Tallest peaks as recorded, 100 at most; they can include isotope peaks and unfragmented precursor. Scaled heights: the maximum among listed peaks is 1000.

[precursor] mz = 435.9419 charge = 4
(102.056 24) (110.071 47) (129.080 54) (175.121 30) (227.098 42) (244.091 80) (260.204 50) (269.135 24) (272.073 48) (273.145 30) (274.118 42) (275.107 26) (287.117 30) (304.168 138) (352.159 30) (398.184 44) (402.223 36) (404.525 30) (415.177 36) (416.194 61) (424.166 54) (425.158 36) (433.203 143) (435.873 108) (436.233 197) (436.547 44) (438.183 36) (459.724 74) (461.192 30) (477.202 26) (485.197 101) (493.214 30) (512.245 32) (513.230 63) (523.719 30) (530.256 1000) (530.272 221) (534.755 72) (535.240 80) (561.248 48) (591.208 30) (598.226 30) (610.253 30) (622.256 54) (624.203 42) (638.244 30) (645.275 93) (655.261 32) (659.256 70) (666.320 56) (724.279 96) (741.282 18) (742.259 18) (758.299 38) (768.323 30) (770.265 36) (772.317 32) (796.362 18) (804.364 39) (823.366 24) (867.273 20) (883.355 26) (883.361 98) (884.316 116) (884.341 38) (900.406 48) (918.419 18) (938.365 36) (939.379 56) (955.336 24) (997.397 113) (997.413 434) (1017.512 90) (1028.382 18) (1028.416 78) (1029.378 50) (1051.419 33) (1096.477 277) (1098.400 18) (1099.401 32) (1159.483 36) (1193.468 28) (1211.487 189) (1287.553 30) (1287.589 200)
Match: IC(cam)YHHGDNVDPEER
ID confidence: secure
Formula: C72H105N23O26S
Monoisotopic mass: 1739.7322 Da
Precursor error: +3.6 ppm
Bonds covered: 8 of 13
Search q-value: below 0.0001
Residues whose order the peaks leave open: I1-C2, Y3-G6
Labelled peaks:
immonium E: 102.06
immonium H: 110.07
y(1): 175.12
b(2): 274.12
y(3): 433.20
y(4)-18: 512.25
y(4)-17: 513.23
y(4): 530.26
y(5): 645.28
b(6): 768.32
b(7): 883.36
b(8): 997.40
b(9): 1096.48
b(10)-18: 1193.47
b(10): 1211.49
y(11)-17: 1287.55

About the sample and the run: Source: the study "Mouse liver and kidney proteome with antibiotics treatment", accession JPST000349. The analysed material came from Mus musculus. Digestion: trypsin. Note that the instrument was TripleTOF 5600.